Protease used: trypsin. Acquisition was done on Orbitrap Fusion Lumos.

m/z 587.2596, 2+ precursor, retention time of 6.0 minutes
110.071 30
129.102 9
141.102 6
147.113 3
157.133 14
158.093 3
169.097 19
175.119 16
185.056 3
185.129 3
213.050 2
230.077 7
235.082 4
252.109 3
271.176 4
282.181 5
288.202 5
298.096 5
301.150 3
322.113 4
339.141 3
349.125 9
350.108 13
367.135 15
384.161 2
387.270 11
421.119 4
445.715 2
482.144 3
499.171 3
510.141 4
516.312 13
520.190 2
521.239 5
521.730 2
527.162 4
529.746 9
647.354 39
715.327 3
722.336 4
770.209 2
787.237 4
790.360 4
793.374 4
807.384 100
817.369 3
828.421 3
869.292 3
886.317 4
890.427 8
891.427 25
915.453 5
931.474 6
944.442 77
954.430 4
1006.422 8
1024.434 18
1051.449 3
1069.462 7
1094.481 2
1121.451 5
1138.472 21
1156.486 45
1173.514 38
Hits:
#1 DNHC(+57.02)MEVIR (prob. 99%)
Chemical formula: C46H76N16O16S2
Precursor error: -1.7 ppm
Cleavages seen: 8 of 8
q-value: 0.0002
Order not fixed by the main ion series: none
Fragment annotation:
175.119,y1+
288.202,y2+
387.270,y3+
516.312,y4+
647.354,y5+
807.384,y6+
944.442,y7+
529.746,y8++
230.077,b2+
367.135,b3+
527.162,b4+
886.317,b7+
158.093,y1-NH3+
271.176,y2-NH3+
790.360,y6-NH3+
213.050,b2-NH3+
349.125,b3-H2O+
350.108,b3-NH3+
510.141,b4-NH3+
869.292,b7-NH3+
339.141,a3+
499.171,a4+
1173.514,p+
252.109,internal-NH
298.096,internal-HC(+57.02)
421.119,internal-C(+57.02)ME
520.190,internal-C(+57.02)MEV
110.071,immonium H